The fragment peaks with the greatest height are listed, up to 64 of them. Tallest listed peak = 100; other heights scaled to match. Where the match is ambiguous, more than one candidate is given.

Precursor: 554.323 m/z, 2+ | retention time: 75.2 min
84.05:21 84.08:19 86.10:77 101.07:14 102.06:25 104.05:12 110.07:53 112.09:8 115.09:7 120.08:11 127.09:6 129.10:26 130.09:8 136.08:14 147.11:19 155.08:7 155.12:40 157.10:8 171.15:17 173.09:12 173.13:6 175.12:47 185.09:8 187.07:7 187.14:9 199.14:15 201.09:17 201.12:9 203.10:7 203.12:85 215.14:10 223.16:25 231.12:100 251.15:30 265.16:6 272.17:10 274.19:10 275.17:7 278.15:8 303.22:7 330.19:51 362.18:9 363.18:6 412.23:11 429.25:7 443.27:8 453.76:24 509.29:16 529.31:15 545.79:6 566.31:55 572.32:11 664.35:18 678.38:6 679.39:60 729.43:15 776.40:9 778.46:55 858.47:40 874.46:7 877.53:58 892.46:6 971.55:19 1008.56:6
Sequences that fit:
- VMVVLGPHAGK	99%
Modifications: none | Elemental formula: C50H86N14O12S | Bond coverage: 9 of 10 | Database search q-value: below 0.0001 | Source protein: G-patch domain and KOW motifs-containing protein (Gpkow, Q56A08) | Position in protein: 434-444 | Species: Mus musculus | Neutral mass: 1106.631 Da | Residues whose order the peaks leave open: A9-G10
Labelled peaks:
84.05 21 n/a
84.08 19 imm. K-NH3
86.10 77 imm. L/I
101.07 14 n/a
102.06 25 n/a
104.05 12 imm. M
110.07 53 imm. H
112.09 8 n/a
115.09 7 n/a
120.08 11 n/a
127.09 6 internal GP-CO
129.10 26 y(1)-H2O
130.09 8 y(1)-NH3
136.08 14 n/a
147.11 19 y(1)
155.08 7 internal GP
155.12 40 n/a
157.10 8 n/a
171.15 17 internal VV-CO
173.09 12 n/a
173.13 6 n/a
175.12 47 n/a
185.09 8 n/a
187.07 7 n/a
187.14 9 n/a
199.14 15 internal VV
201.09 17 n/a
201.12 9 n/a
203.10 7 n/a
203.12 85 a(2)
215.14 10 n/a
223.16 25 n/a
231.12 100 b(2)
251.15 30 n/a
265.16 6 n/a
272.17 10 n/a
274.19 10 n/a
275.17 7 y(3)
278.15 8 n/a
303.22 7 n/a
330.19 51 b(3)
362.18 9 n/a
363.18 6 internal GPHA
412.23 11 y(4)
429.25 7 b(4)
443.27 8 internal MVVL
453.76 24 n/a
509.29 16 y(5)
529.31 15 n/a
545.79 6 n/a
566.31 55 y(6)
572.32 11 n/a
664.35 18 n/a
678.38 6 n/a
679.39 60 y(7)
729.43 15 n/a
776.40 9 n/a
778.46 55 y(8)
858.47 40 n/a
874.46 7 n/a
877.53 58 y(9)
892.46 6 n/a
971.55 19 n/a
1008.56 6 y(10)

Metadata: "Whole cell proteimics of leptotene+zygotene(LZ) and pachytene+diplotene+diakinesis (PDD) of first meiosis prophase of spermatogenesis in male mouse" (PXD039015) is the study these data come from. The sample was sourced from Mus musculus. Peptides were produced with trypsin as the protease. Acquired on Q Exactive Plus with HCD.